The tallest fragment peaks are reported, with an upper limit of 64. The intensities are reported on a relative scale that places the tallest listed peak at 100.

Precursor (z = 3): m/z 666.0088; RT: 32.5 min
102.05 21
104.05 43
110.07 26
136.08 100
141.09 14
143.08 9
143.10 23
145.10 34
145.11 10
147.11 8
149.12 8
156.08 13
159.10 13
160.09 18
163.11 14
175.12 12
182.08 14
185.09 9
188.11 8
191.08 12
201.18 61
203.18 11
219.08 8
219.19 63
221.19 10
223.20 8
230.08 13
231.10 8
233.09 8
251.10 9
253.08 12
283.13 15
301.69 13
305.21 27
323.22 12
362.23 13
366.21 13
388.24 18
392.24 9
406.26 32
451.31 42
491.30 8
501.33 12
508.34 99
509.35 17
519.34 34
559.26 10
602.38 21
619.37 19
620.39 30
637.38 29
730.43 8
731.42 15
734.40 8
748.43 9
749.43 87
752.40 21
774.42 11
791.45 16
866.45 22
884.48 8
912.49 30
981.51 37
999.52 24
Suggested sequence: (+304.21)-TITEYSMNDEGK(+304.21)
Reliability: 99%
Mods: an iTRAQ 8-plex tag on the N-terminus and an iTRAQ 8-plex tag on K12
Molecular formula: C71[13C]14H138N20[15N]2O30S
Source protein: Eukaryotic translation initiation factor 3 subunit G (C7M84_022326, A0A3R7QN85)
Residues: 37-48
Neutral mass: 1995.005 Da
Residues whose order the peaks leave open: none
Ions assigned:
* 102.05 = immonium E
* 104.05 = immonium M
* 136.08 = immonium Y
* 191.08 = SM-CO internal
* 219.08 = SM internal
* 230.08 = ND internal
* 231.10 = TE internal
* 233.09 = YS-H2O internal
* 251.10 = YS internal
* 305.21 = intact tag
* 406.26 = b1
* 451.31 = y1
* 501.33 = b2-H2O
* 508.34 = y2
* 519.34 = b2
* 602.38 = b3-H2O
* 619.37 = y3-H2O
* 620.39 = b3
* 637.38 = y3
* 731.42 = b4-H2O
* 734.40 = y4-H2O
* 749.43 = b4
* 752.40 = y4
* 866.45 = y5
* 912.49 = b5
* 981.51 = b6-H2O
* 999.52 = b6

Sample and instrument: Sample from Penaeus vannamei. Experimental condition: material: hepatopancreas; treatment: white spot syndrome virus infection; time: 12 h post infection. Peptides were generated by digestion with trypsin. The experiment used Q Exactive HF as its mass spectrometer.